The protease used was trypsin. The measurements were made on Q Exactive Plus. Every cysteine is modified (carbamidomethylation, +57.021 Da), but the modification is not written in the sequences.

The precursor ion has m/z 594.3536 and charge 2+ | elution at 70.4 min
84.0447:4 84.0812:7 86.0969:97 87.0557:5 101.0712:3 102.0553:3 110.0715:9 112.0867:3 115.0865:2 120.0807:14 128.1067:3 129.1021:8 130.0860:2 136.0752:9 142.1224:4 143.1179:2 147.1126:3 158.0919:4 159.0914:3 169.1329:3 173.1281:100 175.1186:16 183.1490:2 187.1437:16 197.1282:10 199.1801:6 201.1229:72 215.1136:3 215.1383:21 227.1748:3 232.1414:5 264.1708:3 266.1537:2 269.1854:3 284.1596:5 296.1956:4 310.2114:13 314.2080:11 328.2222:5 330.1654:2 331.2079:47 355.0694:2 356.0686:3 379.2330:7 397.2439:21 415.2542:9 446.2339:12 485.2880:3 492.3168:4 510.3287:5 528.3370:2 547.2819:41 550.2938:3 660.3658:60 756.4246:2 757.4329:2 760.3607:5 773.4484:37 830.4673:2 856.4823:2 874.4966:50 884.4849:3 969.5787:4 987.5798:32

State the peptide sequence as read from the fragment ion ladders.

For precursor m/z 594.3536 and charge 2+: neutral mass 1186.693 Da.

y ladder, read from the C-terminal end, beginning with water plus a proton (19.018):
y1 175.1186: +156.1008 = R
y2 232.1414: +57.0228 = G
y3 331.2079: +99.0665 = V
y4 446.2339: +115.0260 = D
y5 547.2819: +101.0480 = T
y6 660.3658: +113.0839 = L/I
y7 773.4484: +113.0826 = L/I
y8 874.4966: +101.0482 = T
y9 987.5798: +113.0832 = L/I
From the final y ion to the full peptide (MH+): 200.12 = a gap that fits L/I + S, or T + V (order open)

Reading from the N-terminal end, the b series starts at a proton (1.007):
b2 201.1229: +200.1156 = a gap that fits L/I + S, or T + V (order open)
b3 314.2080: +113.0851 = L/I
b4 415.2542: +101.0462 = T
b5 528.3370: +113.0828 = L/I

What the steps support is {200.1156}LTLLTDVGR; they leave the rest open. Leu and Ile weigh the same, so both are written L.

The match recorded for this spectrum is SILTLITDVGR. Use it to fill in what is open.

The gap of 200.1156 is SI, calculated 200.116.
The peptide's calculated mass is 1186.692 Da.

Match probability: 0.99
Labelled peaks:
* 173.1281 = a2
* 86.0969 = imm(L/I)
* 201.1229 = b2
* 660.3658 = y6
* 874.4966 = y8
* 331.2079 = y3
* 547.2819 = y5
* 773.4484 = y7
* 987.5798 = y9
* 215.1383 = internal LT
* 397.2439 = b4-H2O
* 187.1437 = internal LT-CO
* 175.1186 = y1
* 310.2114 = internal ILT-H2O
* 446.2339 = y4
* 314.2080 = b3
* 197.1282 = internal LT-H2O
* 415.2542 = b4
* 199.1801 = internal IL-CO
* 232.1414 = y2
* 510.3287 = b5-H2O
* 328.2222 = internal ILT
* 969.5787 = y9-H2O
* 158.0919 = y1-NH3
* 296.1956 = b3-H2O
* 227.1748 = internal IL
* 112.0867 = imm(R-NH3)
* 215.1136 = y2-NH3
* 485.2880 = y9-H2O++
* 856.4823 = y8-H2O
* 330.1654 = internal ITD
* 528.3370 = b5
* 756.4246 = y7-NH3